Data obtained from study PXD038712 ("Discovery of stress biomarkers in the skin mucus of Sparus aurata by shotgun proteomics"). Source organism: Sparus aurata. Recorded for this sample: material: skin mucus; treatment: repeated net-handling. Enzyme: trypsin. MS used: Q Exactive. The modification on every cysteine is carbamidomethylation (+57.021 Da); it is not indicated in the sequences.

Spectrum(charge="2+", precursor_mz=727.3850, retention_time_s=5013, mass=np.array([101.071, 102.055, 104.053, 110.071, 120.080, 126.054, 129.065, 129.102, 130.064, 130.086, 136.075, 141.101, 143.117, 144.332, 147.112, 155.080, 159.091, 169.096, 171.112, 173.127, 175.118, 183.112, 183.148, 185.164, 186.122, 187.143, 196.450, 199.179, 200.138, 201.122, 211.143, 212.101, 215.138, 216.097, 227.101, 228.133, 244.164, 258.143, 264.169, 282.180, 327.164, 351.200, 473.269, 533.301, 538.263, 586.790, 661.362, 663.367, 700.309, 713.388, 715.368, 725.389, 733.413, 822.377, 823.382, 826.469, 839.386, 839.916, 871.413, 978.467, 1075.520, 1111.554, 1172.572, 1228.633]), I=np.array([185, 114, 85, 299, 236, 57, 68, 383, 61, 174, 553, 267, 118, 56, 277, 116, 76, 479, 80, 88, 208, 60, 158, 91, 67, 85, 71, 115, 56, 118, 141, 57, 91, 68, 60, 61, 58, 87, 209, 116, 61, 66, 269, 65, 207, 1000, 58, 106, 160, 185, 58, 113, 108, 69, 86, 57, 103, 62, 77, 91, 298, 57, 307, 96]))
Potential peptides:
- APLPPGVSMMPTQK (0.90)
Modified residues: none | Elemental formula: C64H108N16O18S2 | Calculated mass: 1452.7469 Da | Precursor mass error: +5.9 ppm | Share of listed intensity explained: 54% | Cleavages seen: 8 of 13 | From protein: Splicing factor 3b, subunit 2 (SF3B2, A0A671VAC5) | Position in protein: 205-218 | Observed mass: 1452.755 Da | Residues whose order the peaks leave open: A1-P2, S8-M10, P11-Q13
Ions assigned: 101.071 Imm-Q, 104.053 Imm-M, 129.102 y1-H2O, 130.086 y1-NH3, 141.101 a2, 147.112 y1, 155.080 PG internal, 169.096 b2, 183.148 PL-CO internal, 211.143 PL internal, 258.143 y2-NH3, 264.169 b3-H2O, 282.180 b3, 327.164 PTQ internal, 351.200 PPGV internal, 473.269 y4, 533.301 b6, 538.263 y10²⁺, 586.790 y11²⁺, 822.377 y7, 978.467 y9, 1075.520 y10, 1172.572 y11